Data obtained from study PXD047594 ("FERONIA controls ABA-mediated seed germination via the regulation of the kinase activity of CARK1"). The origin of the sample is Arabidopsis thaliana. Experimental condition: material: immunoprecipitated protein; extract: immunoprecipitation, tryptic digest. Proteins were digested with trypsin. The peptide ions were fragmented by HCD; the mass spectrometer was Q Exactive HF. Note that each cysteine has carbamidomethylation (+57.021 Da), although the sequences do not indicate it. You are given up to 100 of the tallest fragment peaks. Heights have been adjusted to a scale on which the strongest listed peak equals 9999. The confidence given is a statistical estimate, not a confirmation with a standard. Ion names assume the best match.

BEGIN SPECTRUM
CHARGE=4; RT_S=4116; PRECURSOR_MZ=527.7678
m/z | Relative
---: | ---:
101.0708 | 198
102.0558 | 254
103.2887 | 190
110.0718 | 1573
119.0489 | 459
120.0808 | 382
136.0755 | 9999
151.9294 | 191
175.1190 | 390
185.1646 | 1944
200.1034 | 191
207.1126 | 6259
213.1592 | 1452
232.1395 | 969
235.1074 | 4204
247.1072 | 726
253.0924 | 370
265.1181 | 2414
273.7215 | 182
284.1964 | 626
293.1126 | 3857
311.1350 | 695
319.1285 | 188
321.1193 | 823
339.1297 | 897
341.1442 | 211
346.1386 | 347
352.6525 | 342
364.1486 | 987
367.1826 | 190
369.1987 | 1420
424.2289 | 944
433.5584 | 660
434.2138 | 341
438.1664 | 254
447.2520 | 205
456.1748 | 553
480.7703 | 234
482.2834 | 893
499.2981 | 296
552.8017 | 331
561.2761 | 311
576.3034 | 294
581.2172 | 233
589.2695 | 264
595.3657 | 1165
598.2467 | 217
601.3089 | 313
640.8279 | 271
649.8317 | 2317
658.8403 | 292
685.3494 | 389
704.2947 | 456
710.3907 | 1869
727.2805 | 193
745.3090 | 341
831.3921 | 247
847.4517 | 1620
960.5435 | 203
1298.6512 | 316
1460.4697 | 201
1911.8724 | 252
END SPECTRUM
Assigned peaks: 175.1190 (y1), 232.1395 (y2), 369.1987 (y3), 482.2834 (y4), 595.3657 (y5), 710.3907 (y6), 847.4517 (y7), 424.2289 (y7^2), 960.5435 (y8), 480.7703 (y8^2), 552.8017 (y10^2), 601.3089 (y11^2), 1298.6512 (y12), 649.8317 (y12^2), 433.5584 (y12^3), 685.3494 (y13^2), 831.3921 (y15^2), 213.1592 (b2), 284.1964 (b3), 447.2520 (b4), 576.3034 (b5), 640.8279 (y12-H2O^2), 185.1646 (a2), 207.1126 (int(AY-CO)), 235.1074 (int(AY)), 253.0924 (int(HD)), 265.1181 (int(YE-CO)), 293.1126 (int(YE)), 339.1297 (int(PN(-17.03)GS)), 346.1386 (int(AYE-H2O)), 364.1486 (int(AYE)), 438.1664 (int(YEY-H2O)), 456.1748 (int(YEY)), 589.2695 (int(PN(-17.03)GSLH)), 102.0558 (imm(E)), 110.0718 (imm(H)), 136.0755 (imm(Y))
Proposed peptides:
1. VLAYEYAPN(-17.03)GSLHDILHGR, probability 75%
Precursor neutral mass: 2107.042 Da